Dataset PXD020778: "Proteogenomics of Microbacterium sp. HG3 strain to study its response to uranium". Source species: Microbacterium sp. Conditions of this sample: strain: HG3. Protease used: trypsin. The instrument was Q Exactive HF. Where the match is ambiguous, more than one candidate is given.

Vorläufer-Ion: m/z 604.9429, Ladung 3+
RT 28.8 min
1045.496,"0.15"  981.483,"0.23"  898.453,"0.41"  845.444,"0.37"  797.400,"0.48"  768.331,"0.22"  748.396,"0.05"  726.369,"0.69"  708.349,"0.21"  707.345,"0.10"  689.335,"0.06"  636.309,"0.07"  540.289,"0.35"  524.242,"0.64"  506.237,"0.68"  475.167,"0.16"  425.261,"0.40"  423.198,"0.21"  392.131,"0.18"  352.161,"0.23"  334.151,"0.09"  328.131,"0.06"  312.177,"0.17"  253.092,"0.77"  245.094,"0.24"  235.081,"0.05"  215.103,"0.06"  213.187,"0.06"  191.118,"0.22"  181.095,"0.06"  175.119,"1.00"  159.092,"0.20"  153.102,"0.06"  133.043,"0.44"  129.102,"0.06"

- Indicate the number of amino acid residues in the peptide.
  A total of 15 residues.

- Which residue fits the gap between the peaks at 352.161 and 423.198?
  gap=71.037; residue=alanine (A); residue mass=71.037

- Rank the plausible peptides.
  #1 HDVATPM(+15.99)M(+15.99)TAWDLHR	99%

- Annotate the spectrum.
  y1 +R (175.119), y2 +H (312.177), y3 +L (425.261), y4 +D (540.289), y5 +W (726.369), y6 +A (797.400), y7 +T (898.453), y8 +M(+15.99) (1045.496), b2 +HD (253.092), b3 +V (352.161), b4 +A (423.198), b5 +T (524.242), b7 +PM(+15.99) (768.331), y5-H2O (708.349), y8-CH4SO (981.483), b2-H2O (235.081), b3-H2O (334.151), b5-H2O (506.237), int. DV (215.103), int. PM(+15.99) (245.094), int. PM(+15.99)M(+15.99) (392.131), imm. W (159.092)
Likely also present: QHDALAAVC(+57.02)PGTVNTTR, 3+, precursor 604.30. Ions: b6 (636.309), b7 (707.345), y7 (748.396), y8 (845.444)